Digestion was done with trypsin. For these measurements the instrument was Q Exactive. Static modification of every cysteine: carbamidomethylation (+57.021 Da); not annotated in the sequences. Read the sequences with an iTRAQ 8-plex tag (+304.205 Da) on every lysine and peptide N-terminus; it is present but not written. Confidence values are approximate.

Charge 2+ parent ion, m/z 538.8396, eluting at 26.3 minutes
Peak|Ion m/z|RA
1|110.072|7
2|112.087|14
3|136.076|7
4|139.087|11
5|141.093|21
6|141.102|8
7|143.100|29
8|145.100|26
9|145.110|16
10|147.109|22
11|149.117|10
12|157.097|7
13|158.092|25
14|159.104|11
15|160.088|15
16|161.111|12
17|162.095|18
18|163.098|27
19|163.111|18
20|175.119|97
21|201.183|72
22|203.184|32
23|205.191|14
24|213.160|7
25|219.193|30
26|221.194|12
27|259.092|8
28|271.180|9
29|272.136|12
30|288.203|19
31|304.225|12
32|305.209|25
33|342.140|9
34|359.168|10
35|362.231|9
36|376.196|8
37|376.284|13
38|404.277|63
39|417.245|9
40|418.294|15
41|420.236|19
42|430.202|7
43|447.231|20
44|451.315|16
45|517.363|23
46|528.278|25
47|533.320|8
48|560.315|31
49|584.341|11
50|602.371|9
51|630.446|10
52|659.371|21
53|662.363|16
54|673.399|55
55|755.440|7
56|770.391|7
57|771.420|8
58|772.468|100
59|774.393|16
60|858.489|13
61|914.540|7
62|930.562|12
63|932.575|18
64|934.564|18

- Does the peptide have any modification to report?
  None.

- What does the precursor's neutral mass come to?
  1075.665 Da, where the mass equals 2 times (m/z − 1.00728).

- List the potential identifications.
  VILASNR
Estimated confidence: high

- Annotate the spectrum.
  y1 175.119
y3 376.196
y4 447.231
y5 560.315
y6 673.399
b1 404.277
b2 517.363
b3 630.446
y1-NH3 158.092
y2-NH3 272.136
y3-NH3 359.168
y4-NH3 430.202
a1 376.284
R-NH3 immonium 112.087

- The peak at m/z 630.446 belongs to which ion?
  That peak, m/z 630.446, is b3: the first 3 residues (VIL), charge 1+.

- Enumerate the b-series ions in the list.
  b1, b2 and b3.

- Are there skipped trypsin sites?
  Zero missed sites.

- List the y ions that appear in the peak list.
  y1, y3, y4, y5 and y6.